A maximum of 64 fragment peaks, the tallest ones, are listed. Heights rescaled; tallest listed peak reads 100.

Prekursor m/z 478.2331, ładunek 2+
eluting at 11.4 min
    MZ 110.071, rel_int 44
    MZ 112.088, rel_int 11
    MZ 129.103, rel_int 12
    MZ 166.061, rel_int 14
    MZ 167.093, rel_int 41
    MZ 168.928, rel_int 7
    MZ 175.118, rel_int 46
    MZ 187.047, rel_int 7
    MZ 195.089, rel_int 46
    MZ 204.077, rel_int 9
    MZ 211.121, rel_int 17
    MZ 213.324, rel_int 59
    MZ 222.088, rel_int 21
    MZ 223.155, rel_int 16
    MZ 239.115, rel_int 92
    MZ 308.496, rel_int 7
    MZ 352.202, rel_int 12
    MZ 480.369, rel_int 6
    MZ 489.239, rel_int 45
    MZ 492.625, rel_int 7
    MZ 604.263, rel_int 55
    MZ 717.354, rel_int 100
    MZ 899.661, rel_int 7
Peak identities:
110.071	imm. H
112.088	imm. R-NH3
175.118	y1+
211.121	a2+
239.115	b2+
352.202	b3+
489.239	y4+
604.263	y5+
717.354	y6+
Candidate sequences: {"THLDANER": "99%"}
Mods: none; Formula: C38H62N14O15; Calculated monoisotopic mass: 954.4519 Da; Error: -0.3 ppm; Matched intensity: 62%; Measured neutral mass: 954.452 Da; Order not fixed by the main ion series: T1-H2, A5-E7

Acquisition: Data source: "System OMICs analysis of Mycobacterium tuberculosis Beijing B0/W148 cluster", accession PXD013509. The sample was obtained from Mycobacterium tuberculosis. Sample conditions: material: cells; medium: Middlebrook 7H9 with OADC; extract: whole-cell lysate, in-gel trypsin digest. The digestion used trypsin. Tandem mass spectra were obtained on Q Exactive.